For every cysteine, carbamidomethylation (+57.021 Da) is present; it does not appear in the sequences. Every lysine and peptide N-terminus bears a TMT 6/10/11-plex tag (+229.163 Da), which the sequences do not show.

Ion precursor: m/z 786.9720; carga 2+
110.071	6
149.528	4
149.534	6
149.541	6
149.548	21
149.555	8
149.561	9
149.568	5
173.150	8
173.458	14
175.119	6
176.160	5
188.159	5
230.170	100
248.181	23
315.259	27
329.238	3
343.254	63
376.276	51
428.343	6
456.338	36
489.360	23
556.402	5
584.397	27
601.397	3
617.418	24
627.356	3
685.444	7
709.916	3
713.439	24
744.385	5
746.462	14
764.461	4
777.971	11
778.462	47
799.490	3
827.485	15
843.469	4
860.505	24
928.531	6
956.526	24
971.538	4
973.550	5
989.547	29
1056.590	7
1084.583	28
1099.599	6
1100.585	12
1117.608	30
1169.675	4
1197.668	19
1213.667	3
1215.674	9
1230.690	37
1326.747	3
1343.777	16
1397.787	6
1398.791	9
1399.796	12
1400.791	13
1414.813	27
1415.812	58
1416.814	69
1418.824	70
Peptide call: LLQENEQLK
P(correct): 99%
Alternative assignments: none
PTMs: only the fixed ones; Elemental formula: C64[13C]8H123N15[15N]2O21; Explained intensity: 61%; Neutral mass: 1571.929 Da
Fragment annotation: 230.170 tag ion; 343.254 b(1); 376.276 y(1); 778.462 parent-NH3(2+); 1230.690 y(8); 456.338 b(2); 1117.608 y(7); 989.547 y(6); 1084.583 b(7); 315.259 a(1); 584.397 b(3); 860.505 y(5); 956.526 b(6); 713.439 b(4); 617.418 y(3); 489.360 y(2); 1197.668 b(8); 827.485 b(5); 746.462 y(4); 1100.585 y(7)-NH3; 777.971 parent-H2O(2+); 685.444 a(4); 1056.590 a(7); 928.531 a(6); 428.343 a(2); 1099.599 y(7)-H2O; 556.402 a(3); 971.538 y(6)-H2O; 1169.675 a(8); 799.490 a(5); 1213.667 y(8)-NH3

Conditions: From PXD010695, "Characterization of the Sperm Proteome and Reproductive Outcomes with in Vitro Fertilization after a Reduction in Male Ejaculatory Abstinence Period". Derived from Homo sapiens. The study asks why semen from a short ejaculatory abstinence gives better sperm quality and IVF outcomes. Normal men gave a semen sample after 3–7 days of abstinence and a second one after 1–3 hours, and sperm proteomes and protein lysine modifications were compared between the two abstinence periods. Sample conditions: material: sperm from semen; clinical group: normal. Cleaved with trypsin. The fragmentation method was HCD, and the measurements were made on Orbitrap Fusion.